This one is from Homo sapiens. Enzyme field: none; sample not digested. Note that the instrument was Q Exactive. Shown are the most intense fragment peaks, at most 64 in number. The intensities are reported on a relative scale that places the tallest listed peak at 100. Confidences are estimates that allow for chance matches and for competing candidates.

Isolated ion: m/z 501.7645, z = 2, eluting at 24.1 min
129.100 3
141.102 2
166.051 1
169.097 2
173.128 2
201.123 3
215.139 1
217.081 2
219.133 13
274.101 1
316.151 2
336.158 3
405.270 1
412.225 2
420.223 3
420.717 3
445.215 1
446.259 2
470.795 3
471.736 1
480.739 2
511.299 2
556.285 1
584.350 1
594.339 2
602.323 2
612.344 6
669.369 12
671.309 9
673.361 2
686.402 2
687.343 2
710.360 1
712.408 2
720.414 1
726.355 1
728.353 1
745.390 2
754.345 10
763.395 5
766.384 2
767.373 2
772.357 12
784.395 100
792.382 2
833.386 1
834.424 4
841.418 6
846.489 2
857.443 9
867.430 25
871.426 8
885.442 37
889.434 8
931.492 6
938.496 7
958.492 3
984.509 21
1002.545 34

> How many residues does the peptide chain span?
Peptide length = 10 residues.

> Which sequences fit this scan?
LPRGSTGDTV
Probability: 99%

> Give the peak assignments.
- 201.123: y2-H2O
- 217.081: int DT
- 219.133: y2
- 274.101: int TGD
- 316.151: y3-H2O
- 511.299: b5
- 556.285: int PRGSTG
- 584.350: a6
- 594.339: b6-H2O
- 612.344: b6
- 669.369: b7
- 766.384: b8-H2O
- 767.373: b8-NH3
- 784.395: b8
- 792.382: y8
- 857.443: a9
- 867.430: b9-H2O
- 871.426: y9-H2O
- 885.442: b9
- 889.434: y9